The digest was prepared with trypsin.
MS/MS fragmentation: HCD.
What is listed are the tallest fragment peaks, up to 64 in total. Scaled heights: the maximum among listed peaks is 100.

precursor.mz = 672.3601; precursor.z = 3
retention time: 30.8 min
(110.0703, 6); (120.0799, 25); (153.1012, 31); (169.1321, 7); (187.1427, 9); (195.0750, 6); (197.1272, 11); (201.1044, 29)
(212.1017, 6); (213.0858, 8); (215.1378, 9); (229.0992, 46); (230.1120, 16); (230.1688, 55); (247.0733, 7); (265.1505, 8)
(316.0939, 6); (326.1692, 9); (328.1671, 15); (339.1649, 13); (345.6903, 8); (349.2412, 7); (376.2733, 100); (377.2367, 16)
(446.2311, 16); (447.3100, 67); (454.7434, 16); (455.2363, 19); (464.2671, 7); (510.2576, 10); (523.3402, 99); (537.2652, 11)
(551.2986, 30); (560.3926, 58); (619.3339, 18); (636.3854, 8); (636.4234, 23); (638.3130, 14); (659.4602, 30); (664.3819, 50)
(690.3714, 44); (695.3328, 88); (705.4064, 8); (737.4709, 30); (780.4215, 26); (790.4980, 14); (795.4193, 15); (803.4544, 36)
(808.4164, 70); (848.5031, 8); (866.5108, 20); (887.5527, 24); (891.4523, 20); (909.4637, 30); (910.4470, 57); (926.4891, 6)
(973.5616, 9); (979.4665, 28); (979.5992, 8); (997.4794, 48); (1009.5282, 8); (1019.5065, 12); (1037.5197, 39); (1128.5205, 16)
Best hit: (tmt)-FSSLMDSMPMVLAK(tmt)
Est. probability: 99%
Modifications: a TMT 6/10/11-plex tag on the N-terminus and a TMT 6/10/11-plex tag on K14
Formula: C84[13C]8H153N17[15N]2O24S3
Theoretical neutral mass: 2014.0707 Da
Bond coverage: 13 of 13
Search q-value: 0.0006
Precursor neutral mass: 2014.058 Da
Identified fragments:
376.2733  y1
447.3100  y2
560.3926  y3
659.4602  y4
790.4980  y5
887.5527  y6
377.2367  b1
464.2671  b2
551.2986  b3
664.3819  b4
795.4193  b5
910.4470  b6
997.4794  b7
1128.5205  b8
979.4665  b7-H2O
349.2412  a1
636.3854  a4
328.1671  internal-PMV
120.0799  Imm-F
230.1688  whole tag